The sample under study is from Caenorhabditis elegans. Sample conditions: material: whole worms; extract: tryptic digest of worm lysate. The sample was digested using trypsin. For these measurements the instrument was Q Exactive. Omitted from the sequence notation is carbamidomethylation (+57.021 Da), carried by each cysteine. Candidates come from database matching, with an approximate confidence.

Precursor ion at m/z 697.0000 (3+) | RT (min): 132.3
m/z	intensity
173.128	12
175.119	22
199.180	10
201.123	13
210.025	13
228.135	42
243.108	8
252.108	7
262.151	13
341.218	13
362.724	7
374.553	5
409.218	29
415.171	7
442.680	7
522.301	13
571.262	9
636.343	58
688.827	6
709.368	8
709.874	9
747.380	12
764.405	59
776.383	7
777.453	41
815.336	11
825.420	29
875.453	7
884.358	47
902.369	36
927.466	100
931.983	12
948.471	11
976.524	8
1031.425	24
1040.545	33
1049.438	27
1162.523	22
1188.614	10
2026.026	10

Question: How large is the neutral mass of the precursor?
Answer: Applying (m/z − 1.00728) × 3 yields 2087.978 Da.

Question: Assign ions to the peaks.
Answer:
m/z 175.119: y1 +R
m/z 262.151: y2 +S
m/z 409.218: y3 +F
m/z 522.301: y4 +L
m/z 636.343: y5 +N
m/z 764.405: y6 +Q
m/z 927.466: y7 +Y
m/z 1040.545: y8 +L
m/z 252.108: b2 +NH
m/z 415.171: b3 +Y
m/z 571.262: b5 +GV
m/z 815.336: b7 +DE
m/z 902.369: b8 +S
m/z 1049.438: b9 +F
m/z 1162.523: b10 +L
m/z 747.380: y6-NH3
m/z 884.358: b8-H2O
m/z 442.680: b8-H2O(2+)
m/z 1031.425: b9-H2O
m/z 228.135: internal-NL
m/z 243.108: internal-QN

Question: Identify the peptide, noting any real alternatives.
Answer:
  NHYGVDESFLYQNLFSR, 0.99

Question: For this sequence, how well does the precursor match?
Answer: The calculated m/z equals 696.9973; accordingly, the error equals +3.9 ppm.